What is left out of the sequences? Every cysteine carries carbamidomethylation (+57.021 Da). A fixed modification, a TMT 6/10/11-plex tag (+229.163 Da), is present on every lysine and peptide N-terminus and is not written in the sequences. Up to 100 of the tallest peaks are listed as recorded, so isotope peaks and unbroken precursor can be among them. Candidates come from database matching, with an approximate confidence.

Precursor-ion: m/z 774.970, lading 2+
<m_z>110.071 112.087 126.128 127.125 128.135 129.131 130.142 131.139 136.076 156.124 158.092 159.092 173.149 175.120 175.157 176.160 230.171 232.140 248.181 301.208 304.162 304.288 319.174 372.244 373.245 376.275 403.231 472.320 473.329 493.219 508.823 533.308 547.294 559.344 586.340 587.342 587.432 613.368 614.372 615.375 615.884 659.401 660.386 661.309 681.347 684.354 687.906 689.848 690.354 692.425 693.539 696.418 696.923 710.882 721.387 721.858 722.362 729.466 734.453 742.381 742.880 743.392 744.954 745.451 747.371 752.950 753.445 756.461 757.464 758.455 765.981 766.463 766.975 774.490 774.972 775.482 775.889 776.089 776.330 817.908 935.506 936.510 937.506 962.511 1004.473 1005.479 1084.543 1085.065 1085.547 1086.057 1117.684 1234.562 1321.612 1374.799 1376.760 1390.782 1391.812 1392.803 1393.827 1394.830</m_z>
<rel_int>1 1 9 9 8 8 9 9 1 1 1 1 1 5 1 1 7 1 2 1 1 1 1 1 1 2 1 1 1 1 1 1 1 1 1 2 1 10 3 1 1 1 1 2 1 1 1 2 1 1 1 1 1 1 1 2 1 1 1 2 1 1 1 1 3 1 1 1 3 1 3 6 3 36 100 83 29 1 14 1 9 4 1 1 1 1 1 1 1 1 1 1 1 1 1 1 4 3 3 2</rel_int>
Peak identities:
774.97 → parent^2
130.14 → reporter ion
131.14 → reporter ion
126.13 → reporter ion
127.13 → reporter ion
128.14 → reporter ion
129.13 → reporter ion
230.17 → cleaved tag
766.46 → parent-NH3^2
175.12 → y1
962.51 → y9
559.34 → b6^2
1374.80 → b9
745.45 → y7
587.43 → b1
319.17 → y3
687.91 → b9^2
615.88 → b7^2
659.40 → b8^2
508.82 → b5^2
232.14 → y2
112.09 → imm(R-NH3)
533.31 → y5
158.09 → y1-NH3
1117.68 → b6
Rank 1: KGCVITISGR, confident, 98%
Chemical formula: C61[13C]8H123N17[15N]2O18S; Theoretical neutral mass: 1547.9223 Da; Share of listed intensity explained: 41%; Bonds covered: 7 of 9; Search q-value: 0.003; Observed mass: 1547.925 Da

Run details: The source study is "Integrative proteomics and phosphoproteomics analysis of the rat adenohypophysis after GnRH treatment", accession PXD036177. The sample originates from Rattus norvegicus. Conditions of this sample: material: adenohypophysis; multiplexed conditions: negative control and GnRH (gonadorelin) treated. Proteins were proteolysed with trypsin. The fragmentation method was HCD, and the measurements were made on Q Exactive HF.